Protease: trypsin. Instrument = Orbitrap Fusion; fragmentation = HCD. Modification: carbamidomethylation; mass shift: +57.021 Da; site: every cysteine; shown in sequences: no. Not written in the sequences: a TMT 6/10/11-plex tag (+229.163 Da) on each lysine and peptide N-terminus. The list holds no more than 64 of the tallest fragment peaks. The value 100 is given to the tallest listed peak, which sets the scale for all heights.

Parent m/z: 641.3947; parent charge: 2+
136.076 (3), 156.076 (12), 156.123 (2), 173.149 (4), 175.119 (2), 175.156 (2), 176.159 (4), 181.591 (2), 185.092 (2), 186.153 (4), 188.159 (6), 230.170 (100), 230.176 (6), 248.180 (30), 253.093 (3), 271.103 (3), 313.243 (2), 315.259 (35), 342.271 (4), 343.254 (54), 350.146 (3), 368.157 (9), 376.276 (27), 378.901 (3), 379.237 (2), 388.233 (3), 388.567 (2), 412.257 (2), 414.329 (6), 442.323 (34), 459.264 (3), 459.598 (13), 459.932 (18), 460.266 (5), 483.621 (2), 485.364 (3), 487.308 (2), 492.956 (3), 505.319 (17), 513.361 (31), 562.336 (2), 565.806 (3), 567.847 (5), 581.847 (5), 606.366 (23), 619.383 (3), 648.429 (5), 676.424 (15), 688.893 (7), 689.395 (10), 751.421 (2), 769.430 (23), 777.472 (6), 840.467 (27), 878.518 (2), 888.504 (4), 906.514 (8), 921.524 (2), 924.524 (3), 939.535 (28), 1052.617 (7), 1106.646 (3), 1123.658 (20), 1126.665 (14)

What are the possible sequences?
IVAYTEK - 99%

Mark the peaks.
136.076: imm. Y | 230.170: whole tag | 315.259: a1 | 343.254: b1 | 376.276: y1 | 414.329: a2 | 442.323: b2 | 485.364: a3 | 487.308: y2-H2O | 505.319: y2 | 513.361: b3 | 606.366: y3 | 648.429: a4 | 676.424: b4 | 751.421: y4-H2O | 769.430: y4 | 777.472: b5 | 840.467: y5 | 878.518: a6 | 888.504: b6-H2O | 906.514: b6 | 921.524: y6-H2O | 939.535: y6